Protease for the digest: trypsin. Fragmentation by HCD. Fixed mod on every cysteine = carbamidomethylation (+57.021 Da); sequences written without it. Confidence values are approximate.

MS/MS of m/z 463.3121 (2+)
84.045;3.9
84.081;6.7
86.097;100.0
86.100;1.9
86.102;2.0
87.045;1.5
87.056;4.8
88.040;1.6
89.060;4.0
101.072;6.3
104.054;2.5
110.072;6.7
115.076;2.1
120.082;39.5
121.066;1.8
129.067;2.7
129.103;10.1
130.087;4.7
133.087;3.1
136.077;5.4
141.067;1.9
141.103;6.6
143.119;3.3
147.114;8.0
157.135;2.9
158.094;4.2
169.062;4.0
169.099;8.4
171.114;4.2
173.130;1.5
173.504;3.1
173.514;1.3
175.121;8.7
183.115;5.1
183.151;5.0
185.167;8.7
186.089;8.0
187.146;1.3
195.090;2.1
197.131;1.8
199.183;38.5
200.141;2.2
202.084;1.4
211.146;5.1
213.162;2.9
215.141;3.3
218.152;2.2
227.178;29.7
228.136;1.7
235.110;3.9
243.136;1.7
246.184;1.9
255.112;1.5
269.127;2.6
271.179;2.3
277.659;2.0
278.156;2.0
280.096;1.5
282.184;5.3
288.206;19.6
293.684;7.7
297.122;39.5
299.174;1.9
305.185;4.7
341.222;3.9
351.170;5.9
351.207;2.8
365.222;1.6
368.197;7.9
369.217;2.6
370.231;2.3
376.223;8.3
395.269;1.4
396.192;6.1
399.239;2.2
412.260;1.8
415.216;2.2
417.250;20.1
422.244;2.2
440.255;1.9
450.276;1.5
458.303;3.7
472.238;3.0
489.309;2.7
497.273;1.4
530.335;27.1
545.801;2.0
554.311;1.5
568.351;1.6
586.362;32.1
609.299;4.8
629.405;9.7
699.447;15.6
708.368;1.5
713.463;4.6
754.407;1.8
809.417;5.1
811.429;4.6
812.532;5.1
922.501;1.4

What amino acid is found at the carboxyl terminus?
Residue: lysine (K).

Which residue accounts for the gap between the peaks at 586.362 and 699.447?
The two peaks differ by 113.085; this matches leucine or isoleucine (L/I), residue mass 113.084.

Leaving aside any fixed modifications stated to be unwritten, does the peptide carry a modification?
No.

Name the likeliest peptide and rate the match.
ILLPIASAK - very high, 99%

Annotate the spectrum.
84.08 is K-17 immonium; 86.10 is L/I immonium; 129.10 is y1-18; 130.09 is y1-17; 147.11 is y1; 199.18 is a2; 200.14 is y2-18; 218.15 is y2; 227.18 is b2; 282.18 is int(PIA); 293.68 is y6^2; 305.19 is y3; 341.22 is y7-18^2; 369.22 is int(PIAS); 376.22 is y4; 395.27 is int(LPIA); 440.26 is int(PIASA); 489.31 is y5; 568.35 is y6-18; 586.36 is y6; 699.45 is y7; 812.53 is y8

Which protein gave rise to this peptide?
Protein HGH1 (HGH1, P48362), residues 260 to 268.

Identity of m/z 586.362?
The peak at m/z 586.362 belongs to y6, i.e. the last 6 residues (PIASAK), charge 1+.

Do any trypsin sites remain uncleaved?
None were missed.

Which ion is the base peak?
That peak, m/z 86.097, is L/I immonium: the immonium ion of leucine or isoleucine.